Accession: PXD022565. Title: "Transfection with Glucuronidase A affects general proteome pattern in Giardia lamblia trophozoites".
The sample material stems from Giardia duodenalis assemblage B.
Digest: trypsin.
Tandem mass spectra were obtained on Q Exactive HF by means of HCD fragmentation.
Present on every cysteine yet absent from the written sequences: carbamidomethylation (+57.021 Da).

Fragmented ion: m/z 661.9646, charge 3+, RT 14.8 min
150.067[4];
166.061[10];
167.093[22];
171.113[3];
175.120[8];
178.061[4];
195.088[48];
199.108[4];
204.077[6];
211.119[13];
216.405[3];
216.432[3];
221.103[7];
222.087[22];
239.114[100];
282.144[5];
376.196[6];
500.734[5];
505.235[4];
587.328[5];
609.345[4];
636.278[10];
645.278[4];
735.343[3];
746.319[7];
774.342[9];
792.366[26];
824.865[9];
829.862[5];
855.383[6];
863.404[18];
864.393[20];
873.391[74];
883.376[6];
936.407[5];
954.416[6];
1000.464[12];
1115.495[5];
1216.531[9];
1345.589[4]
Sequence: THPTTTETDHAGVMESNR
Chance of being right: 0.99
Competing matches: none in contention
Molecular formula: C79H126N26O32S | Calculated monoisotopic mass: 1982.8752 Da | Share of listed intensity explained: 67% | Measured neutral mass: 1982.872 Da | Residues whose order the peaks leave open: T1-H2, S16-N17
Peak labels:
m/z 175.120: y1
m/z 376.196: y3
m/z 505.235: y4
m/z 636.278: y5
m/z 735.343: y6
m/z 792.366: y7
m/z 863.404: y8
m/z 1000.464: y9
m/z 500.734: y9++
m/z 1115.495: y10
m/z 1216.531: y11
m/z 1345.589: y12
m/z 774.342: y14++
m/z 824.865: y15++
m/z 873.391: y16++
m/z 239.114: b2
m/z 864.393: y16-H2O++
m/z 221.103: b2-H2O
m/z 211.119: a2
m/z 171.113: int PT-CO
m/z 199.108: int PT